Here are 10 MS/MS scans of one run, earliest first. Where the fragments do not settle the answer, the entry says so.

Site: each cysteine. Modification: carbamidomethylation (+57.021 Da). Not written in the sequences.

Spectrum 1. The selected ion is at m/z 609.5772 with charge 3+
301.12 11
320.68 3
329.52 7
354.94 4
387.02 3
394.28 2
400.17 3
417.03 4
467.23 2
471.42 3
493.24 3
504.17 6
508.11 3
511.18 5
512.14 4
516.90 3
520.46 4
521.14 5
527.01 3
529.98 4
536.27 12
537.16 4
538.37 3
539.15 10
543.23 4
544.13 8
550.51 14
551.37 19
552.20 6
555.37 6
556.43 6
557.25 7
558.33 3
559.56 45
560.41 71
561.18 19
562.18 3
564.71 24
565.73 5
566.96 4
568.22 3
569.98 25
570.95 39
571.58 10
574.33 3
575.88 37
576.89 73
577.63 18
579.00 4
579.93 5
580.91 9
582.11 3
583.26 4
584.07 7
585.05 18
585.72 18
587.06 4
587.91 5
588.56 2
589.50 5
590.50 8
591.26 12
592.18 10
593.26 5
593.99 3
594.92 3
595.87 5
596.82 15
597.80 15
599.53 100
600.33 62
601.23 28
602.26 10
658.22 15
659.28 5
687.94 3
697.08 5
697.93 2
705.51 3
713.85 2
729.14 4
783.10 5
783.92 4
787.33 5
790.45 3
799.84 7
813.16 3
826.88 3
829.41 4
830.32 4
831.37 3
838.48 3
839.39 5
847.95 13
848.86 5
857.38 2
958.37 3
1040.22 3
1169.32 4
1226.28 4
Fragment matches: 504.17 (y4), 301.12 (y5²⁺ +P), 658.22 (y6 +G), 787.33 (y7 +E), 1040.22 (b8), 1169.32 (b9 +E), 585.05 (b9²⁺), 1226.28 (b10 +G), 597.80 (y10-H2O²⁺), 536.27 (b9-H3PO4²⁺), 564.71 (b10-H3PO4²⁺), 713.85 (b13-H3PO4²⁺), 576.89 (prec-H3PO4³⁺), 659.28 (y6 isotope)
Putative peptide: IDDRDS[+79.9663]EEEGPSNQR
Probability correct: 0.99

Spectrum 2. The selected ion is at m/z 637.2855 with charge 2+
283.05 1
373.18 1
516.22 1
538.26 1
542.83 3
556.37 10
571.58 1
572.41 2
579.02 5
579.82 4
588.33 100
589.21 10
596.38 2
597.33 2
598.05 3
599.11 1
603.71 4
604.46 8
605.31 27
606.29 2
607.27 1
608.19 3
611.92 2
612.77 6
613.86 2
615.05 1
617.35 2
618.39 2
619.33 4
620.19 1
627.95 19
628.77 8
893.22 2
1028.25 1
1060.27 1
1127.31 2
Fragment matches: 1127.31 (b11), 283.05 (b3-H3PO4), 588.33 (prec-H3PO4²⁺), 627.95 (prec-H2O²⁺)
Putative peptide: RGS[+79.9663]ETM[+15.9949]AGAAVK
Probability correct: 0.75
Competing matches: RGSET[+79.9663]M[+15.9949]AGAAVK (0.10)

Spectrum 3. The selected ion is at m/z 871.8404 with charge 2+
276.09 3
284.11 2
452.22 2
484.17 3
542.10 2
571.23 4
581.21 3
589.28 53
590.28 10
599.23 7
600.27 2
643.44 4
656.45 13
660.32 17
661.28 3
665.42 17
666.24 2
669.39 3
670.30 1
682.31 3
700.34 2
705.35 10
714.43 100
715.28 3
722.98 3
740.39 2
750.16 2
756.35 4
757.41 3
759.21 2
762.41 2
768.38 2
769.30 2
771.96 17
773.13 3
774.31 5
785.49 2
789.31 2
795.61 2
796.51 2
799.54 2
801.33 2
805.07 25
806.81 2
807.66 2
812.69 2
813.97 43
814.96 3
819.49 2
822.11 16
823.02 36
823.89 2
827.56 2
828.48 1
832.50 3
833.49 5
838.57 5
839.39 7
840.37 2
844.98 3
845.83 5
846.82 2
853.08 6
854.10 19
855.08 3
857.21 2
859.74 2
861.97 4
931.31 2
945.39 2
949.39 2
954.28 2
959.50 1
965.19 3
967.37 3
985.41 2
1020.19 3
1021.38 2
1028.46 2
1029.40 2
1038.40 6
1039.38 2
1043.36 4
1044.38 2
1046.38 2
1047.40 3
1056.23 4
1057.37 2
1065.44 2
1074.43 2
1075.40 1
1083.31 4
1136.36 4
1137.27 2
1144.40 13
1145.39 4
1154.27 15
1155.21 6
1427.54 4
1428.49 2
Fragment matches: 276.09 (y2 +TR), 589.28 (y5 +PSE), 660.32 (y6 +A), 789.31 (y7 +E), 1043.36 (y9 +S[+79.9663]S), 1144.40 (y10 +T), 1427.54 (y13 +PGE), 714.43 (y13²⁺), 771.96 (y14²⁺ +D), 599.23 (b6), 700.34 (b7 +T), 954.28 (b9 +S[+79.9663]S), 1083.31 (b10 +E), 1154.27 (b11 +A), 945.39 (y9-H3PO4), 1046.38 (y10-H3PO4), 665.42 (y13-H3PO4²⁺), 705.35 (y13-H2O²⁺), 581.21 (b6-H2O), 682.31 (b7-H2O), 769.30 (b8-H3PO4), 985.41 (b10-H3PO4), 1065.44 (b10-H2O), 1136.36 (b11-H2O), 823.02 (prec-H3PO4²⁺), 590.28 (y5 isotope), 600.27 (b6 isotope), 661.28 (y6 isotope), 1044.38 (y9 isotope), 1137.27 (b11-H2O isotope), 1145.39 (y10 isotope), 1155.21 (b11 isotope), 1428.49 (y13 isotope)
Putative peptide: EADPGETS[+79.9663]SEAPSETR
Probability correct: 0.65
Competing matches: EADPGETSS[+79.9663]EAPSETR (0.35)

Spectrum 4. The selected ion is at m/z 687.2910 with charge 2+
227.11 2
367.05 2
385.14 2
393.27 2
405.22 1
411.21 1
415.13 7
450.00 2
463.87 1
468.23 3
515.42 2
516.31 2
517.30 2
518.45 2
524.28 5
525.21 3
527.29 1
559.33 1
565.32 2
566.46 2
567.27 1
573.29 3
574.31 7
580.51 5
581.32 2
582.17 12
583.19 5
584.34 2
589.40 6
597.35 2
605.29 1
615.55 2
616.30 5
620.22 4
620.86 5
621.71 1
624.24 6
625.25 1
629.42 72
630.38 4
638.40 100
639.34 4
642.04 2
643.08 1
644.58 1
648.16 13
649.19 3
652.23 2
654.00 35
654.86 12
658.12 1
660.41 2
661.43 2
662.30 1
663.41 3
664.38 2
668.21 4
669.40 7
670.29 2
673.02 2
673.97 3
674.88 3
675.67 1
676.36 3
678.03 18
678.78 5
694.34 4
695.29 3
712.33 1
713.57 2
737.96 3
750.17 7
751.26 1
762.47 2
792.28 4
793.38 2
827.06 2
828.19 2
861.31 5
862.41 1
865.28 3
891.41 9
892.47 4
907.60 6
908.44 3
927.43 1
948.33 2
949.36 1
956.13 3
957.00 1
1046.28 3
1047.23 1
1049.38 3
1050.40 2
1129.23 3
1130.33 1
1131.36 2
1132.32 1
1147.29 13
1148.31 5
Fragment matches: 415.13 (y4), 582.17 (y5 +S[+79.9663]), 891.41 (y8 +PVL), 792.28 (b7), 385.14 (b4-H3PO4), 694.34 (b7-H3PO4), 861.31 (b8-H3PO4), 638.40 (prec-H3PO4²⁺), 678.03 (prec-H2O²⁺), 583.19 (y5 isotope), 862.41 (b8-H3PO4 isotope), 892.47 (y8 isotope)
Putative peptide: LDS[+79.9663]SPVLS[+79.9663]PGNK
Probability correct: 0.55
Competing matches: LDSS[+79.9663]PVLS[+79.9663]PGNK (0.40)

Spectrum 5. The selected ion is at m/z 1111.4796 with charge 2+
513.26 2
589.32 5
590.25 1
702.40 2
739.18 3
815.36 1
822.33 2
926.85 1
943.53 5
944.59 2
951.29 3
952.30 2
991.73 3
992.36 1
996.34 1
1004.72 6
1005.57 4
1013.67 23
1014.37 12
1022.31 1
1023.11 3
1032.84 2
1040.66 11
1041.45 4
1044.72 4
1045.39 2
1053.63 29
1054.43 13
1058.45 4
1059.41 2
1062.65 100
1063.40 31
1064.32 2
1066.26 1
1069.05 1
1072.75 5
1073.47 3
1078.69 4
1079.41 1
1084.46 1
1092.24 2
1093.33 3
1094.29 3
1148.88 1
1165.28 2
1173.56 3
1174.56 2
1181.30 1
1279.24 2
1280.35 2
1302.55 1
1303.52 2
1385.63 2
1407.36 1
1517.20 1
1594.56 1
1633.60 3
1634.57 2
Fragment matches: 589.32 (y6), 702.40 (y7 +I), 943.53 (y9 +QL), 1058.45 (y10 +D), 1173.56 (y11 +D), 739.18 (b6), 1279.24 (b10), 1633.60 (b13 +QLI), 1040.66 (y10-H2O), 1385.63 (y13-H3PO4), 513.26 (b5-H3PO4), 822.33 (b7-H3PO4), 951.29 (b8-H3PO4), 1062.65 (prec-H3PO4²⁺), 590.25 (y6 isotope), 944.59 (y9 isotope), 952.30 (b8-H3PO4 isotope), 1059.41 (y10 isotope), 1174.56 (y11 isotope), 1280.35 (b10 isotope), 1634.57 (b13 isotope)
Putative peptide: SRTS[+79.9663]VQT[+79.9663]EDDQLIAGQSAR
Probability correct: 0.40
Competing matches: S[+79.9663]RTSVQT[+79.9663]EDDQLIAGQSAR (0.35); SRT[+79.9663]SVQT[+79.9663]EDDQLIAGQSAR (0.20)

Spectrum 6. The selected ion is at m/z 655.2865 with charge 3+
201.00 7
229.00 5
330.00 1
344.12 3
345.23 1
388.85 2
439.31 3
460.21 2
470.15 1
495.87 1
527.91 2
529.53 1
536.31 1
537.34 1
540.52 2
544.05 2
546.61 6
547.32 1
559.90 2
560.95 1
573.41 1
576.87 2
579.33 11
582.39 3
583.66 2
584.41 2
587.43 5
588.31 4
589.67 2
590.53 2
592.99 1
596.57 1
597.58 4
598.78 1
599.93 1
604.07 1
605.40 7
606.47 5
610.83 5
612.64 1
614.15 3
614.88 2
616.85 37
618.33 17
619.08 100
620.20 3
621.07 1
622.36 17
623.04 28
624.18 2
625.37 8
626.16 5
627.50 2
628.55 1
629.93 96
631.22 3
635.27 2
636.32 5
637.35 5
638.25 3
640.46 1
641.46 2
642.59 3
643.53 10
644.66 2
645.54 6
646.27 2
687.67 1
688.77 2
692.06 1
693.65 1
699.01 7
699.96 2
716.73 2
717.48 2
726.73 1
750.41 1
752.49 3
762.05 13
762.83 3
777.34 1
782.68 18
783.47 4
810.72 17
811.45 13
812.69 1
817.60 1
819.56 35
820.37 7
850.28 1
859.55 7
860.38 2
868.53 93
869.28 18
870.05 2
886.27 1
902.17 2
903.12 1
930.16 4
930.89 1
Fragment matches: 582.39 (y6), 439.31 (y9²⁺ +TGH), 699.01 (y13²⁺), 782.68 (y14²⁺ +S[+79.9663]), 810.72 (y15²⁺ +G), 868.53 (y16²⁺ +D), 579.33 (y16³⁺), 229.00 (b2 +DL), 344.12 (b3 +D), 762.05 (y15-H3PO4²⁺), 819.56 (y16-H3PO4²⁺), 616.85 (y17³⁺ or y12²⁺)
Putative peptide: DLDGS[+79.9663]YDQLTGHPPGPSK
Probability correct: 0.98

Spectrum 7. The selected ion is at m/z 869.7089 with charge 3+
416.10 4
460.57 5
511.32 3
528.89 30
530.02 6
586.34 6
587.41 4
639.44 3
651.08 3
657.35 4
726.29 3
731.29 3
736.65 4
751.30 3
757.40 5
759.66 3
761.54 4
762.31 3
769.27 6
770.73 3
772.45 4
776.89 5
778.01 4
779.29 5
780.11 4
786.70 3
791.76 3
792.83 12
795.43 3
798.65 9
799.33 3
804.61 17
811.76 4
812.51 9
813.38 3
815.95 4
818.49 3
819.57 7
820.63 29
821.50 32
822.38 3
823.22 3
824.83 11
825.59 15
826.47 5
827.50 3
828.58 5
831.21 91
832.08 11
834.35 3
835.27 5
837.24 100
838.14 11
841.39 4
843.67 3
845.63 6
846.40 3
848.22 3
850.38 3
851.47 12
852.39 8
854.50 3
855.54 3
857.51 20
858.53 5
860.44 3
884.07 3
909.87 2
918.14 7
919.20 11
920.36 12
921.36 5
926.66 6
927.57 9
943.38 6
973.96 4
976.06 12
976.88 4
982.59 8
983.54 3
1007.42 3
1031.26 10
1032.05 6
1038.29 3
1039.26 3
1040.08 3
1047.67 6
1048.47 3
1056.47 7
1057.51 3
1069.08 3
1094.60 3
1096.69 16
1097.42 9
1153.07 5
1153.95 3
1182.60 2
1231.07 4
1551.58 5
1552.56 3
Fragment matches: 831.21 (y7), 1056.47 (y9 +PK), 976.06 (y16²⁺), 1096.69 (y18²⁺ +LQ), 792.83 (y20³⁺ +AL), 821.50 (y21³⁺ +S), 657.35 (b7), 1039.26 (b10 +S[+79.9663]QS), 824.83 (b15²⁺), 726.29 (b8-H3PO4), 528.89 (y9²⁺ or b6), 1031.26 (y17-NH3²⁺ or y17-H2O²⁺), 837.24 (prec-H3PO4³⁺), 832.08 (y7 isotope), 1057.51 (y9 isotope)
Putative peptide: SGSALLQS[+79.9663]QSS[+79.9663]TEDPKDEPTELK
Probability correct: 0.35
Competing matches: SGSALLQS[+79.9663]QS[+79.9663]STEDPKDEPTELK (0.15); SGSALLQSQS[+79.9663]S[+79.9663]TEDPKDEPTELK (0.15); SGSALLQS[+79.9663]QSST[+79.9663]EDPKDEPTELK (0.15); something else (0.20)

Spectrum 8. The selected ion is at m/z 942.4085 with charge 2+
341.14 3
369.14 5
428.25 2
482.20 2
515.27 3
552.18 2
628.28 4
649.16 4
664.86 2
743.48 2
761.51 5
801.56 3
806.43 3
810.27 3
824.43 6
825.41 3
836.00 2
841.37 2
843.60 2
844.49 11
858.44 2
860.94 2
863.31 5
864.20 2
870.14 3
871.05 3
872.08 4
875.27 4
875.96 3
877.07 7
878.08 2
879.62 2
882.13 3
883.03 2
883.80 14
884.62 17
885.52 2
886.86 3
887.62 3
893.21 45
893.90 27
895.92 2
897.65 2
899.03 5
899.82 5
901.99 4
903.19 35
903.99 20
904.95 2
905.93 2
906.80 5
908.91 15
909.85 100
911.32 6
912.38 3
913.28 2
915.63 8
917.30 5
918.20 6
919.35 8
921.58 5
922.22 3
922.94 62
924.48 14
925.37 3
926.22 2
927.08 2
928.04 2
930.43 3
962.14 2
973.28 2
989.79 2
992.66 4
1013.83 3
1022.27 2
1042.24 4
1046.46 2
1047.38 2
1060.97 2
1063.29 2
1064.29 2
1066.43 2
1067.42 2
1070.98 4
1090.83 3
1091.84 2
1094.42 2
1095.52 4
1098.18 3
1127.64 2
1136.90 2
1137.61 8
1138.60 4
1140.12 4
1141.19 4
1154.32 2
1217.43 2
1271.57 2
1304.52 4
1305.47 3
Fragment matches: 341.14 (y3 +PPK), 428.25 (y4 +S), 515.27 (y5 +S), 628.28 (y6 +L), 824.43 (y8 +PV), 1137.61 (y11 +PES), 1304.52 (y12 +S[+79.9663]), 844.49 (b7), 973.28 (b8 +E), 806.43 (y8-H2O), 369.14 (b4-H3PO4), 482.20 (b5-H3PO4), 649.16 (b6-H3PO4), 875.27 (b8-H3PO4), 1042.24 (b9-H2O), 1271.57 (b12-H3PO4), 893.21 (prec-H3PO4²⁺), 825.41 (y8 isotope), 1138.60 (y11 isotope), 1305.47 (y12 isotope)
Putative peptide: S[+79.9663]PSDLS[+79.9663]PESPVLSSPPK
Probability correct: 0.95

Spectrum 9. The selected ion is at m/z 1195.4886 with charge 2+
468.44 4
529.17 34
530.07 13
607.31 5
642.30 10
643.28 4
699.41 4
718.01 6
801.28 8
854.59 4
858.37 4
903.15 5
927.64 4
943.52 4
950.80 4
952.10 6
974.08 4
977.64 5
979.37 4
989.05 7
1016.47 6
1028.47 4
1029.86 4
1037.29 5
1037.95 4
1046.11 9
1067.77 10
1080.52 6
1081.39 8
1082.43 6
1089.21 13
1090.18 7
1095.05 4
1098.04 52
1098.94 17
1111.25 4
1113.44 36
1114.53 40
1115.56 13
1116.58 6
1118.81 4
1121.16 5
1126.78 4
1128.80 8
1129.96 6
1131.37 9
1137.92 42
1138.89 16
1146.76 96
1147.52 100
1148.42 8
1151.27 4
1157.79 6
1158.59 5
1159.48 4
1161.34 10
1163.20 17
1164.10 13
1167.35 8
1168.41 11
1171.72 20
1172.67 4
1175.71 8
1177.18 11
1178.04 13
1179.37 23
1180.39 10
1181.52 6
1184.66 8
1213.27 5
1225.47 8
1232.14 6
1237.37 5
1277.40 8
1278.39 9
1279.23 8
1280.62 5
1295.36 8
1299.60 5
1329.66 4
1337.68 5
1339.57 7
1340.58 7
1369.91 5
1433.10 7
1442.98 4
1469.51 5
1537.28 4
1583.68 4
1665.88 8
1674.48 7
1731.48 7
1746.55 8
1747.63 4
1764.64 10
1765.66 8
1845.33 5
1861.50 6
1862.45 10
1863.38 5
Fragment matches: 529.17 (y5), 642.30 (y6 +L), 858.37 (y8 +SE), 1016.47 (y10 +GT), 1113.44 (y11 +P), 1339.57 (y13 +PE), 1277.40 (b12), 1861.50 (b18), 1225.47 (y12-NH3), 1179.37 (b12-H3PO4), 1146.76 (prec-H3PO4²⁺), 530.07 (y5 isotope), 643.28 (y6 isotope), 1180.39 (b12-H3PO4 isotope), 1340.58 (y13 isotope)
Putative peptide: S[+79.9663]DDGLSAASS[+79.9663]PEPGTSELPGDLK
Probability correct: 0.40
Competing matches: S[+79.9663]DDGLSAAS[+79.9663]SPEPGTSELPGDLK (0.20); SDDGLSAAS[+79.9663]S[+79.9663]PEPGTSELPGDLK (0.10); SDDGLS[+79.9663]AASS[+79.9663]PEPGTSELPGDLK (0.10); something else (0.20)

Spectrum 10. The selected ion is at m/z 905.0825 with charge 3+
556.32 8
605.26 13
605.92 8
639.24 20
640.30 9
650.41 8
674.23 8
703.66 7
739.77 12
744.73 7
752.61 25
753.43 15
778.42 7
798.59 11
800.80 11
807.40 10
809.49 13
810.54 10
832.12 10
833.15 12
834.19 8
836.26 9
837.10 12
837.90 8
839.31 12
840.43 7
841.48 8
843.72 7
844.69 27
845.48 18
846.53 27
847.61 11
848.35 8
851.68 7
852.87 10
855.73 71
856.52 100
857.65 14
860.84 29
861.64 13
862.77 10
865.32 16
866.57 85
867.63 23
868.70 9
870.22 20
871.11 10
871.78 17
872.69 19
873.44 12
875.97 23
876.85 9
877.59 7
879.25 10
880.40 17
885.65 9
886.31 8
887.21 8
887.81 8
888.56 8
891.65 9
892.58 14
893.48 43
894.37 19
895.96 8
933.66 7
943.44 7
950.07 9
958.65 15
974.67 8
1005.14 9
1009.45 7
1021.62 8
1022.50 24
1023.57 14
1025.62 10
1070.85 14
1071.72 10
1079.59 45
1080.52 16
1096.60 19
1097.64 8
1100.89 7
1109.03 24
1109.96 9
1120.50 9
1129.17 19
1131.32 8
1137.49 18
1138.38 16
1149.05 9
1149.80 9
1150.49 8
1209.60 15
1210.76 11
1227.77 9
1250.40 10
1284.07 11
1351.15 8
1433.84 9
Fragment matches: 650.41 (y5), 778.42 (y6 +Q), 893.48 (y7 +D), 1137.49 (y9 +DE), 809.49 (y13²⁺), 958.65 (y16²⁺ +LNA), 1079.59 (y18²⁺ +NQ), 1129.17 (y19²⁺ +V), 556.32 (b5), 798.59 (b7 +NQ), 1025.62 (b9 +LN), 1096.60 (b10 +A), 1209.60 (b11 +L), 846.53 (b15²⁺), 1227.77 (b21²⁺), 1284.07 (b22²⁺ +I), 1022.50 (y8 or y17²⁺), 1250.40 (y21²⁺ or y10), 872.69 (prec-H3PO4³⁺), 894.37 (y7 isotope), 1097.64 (b10 isotope), 1138.38 (y9 isotope), 1210.76 (b11 isotope)
Putative peptide: ITEIVNQLNALS[+79.9663]SLDEDQDDCIK
Probability correct: 0.75
Competing matches: ITEIVNQLNALSS[+79.9663]LDEDQDDCIK (0.25)

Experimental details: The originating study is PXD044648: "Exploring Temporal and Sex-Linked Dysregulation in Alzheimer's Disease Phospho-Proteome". The origin of the sample is Mus musculus. Sample details: material: hippocampus; time: 9 months of age; extract: TiO2-enriched phosphopeptides. Proteins were cut into peptides with trypsin. Spectra were recorded on LTQ Orbitrap Elite using CID fragmentation. MS2 resolution: low (0.5 m/z tolerance).